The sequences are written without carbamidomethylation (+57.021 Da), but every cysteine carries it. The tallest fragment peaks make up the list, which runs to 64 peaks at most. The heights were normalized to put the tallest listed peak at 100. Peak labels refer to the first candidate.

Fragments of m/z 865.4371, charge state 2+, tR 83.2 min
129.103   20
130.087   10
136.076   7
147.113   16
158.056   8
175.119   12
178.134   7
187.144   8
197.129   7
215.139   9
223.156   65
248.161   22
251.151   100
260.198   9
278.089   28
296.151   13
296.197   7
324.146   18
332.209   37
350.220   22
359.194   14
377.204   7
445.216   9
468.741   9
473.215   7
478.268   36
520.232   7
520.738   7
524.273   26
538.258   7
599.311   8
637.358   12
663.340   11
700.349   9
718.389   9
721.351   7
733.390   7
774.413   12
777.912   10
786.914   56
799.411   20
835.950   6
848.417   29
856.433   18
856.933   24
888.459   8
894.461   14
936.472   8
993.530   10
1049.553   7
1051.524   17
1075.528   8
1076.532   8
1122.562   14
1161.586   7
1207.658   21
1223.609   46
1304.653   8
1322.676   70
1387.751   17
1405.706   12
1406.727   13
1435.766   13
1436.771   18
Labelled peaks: y1-H2O (129.103), y1-NH3 (130.087), immonium Y (136.076), y1 (147.113), y2 (248.161), int. HLV (350.220), y3-H2O (359.194), y3 (377.204), y4 (524.273), b9-H2O++ (538.258), y5 (637.358), y12++ (718.389), y6 (774.413), y13-H2O++ (777.912), y13++ (786.914), p-H2O++ (856.433), p-H2O++ 13C (856.933), y7 (888.459), y8 (1051.524), y9 (1122.562), y10 (1223.609), y11 (1322.676), y12 (1435.766), y12 13C (1436.771)
Candidates, best first:
- (+42.01)-DHLVTAYNHLFETK 0.90
Calculated monoisotopic mass: 1728.8471 Da
Mass error: +7.2 ppm
Matched intensity: 43%
Bonds covered: 13 of 13
Protein: Peptidyl-prolyl cis-trans isomerase FKBP3 (FKBP3, Q00688)
Protein positions: 57-70
Organism: Homo sapiens
Order not shown by the fragments: none

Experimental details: The material is from Homo sapiens. Recorded for this sample: run type: fraction series; strain: HEK293; material: cells; dose: 250 µg peptide; fraction: 05. Proteolytic enzyme: trypsin. Ions fragmented via HCD.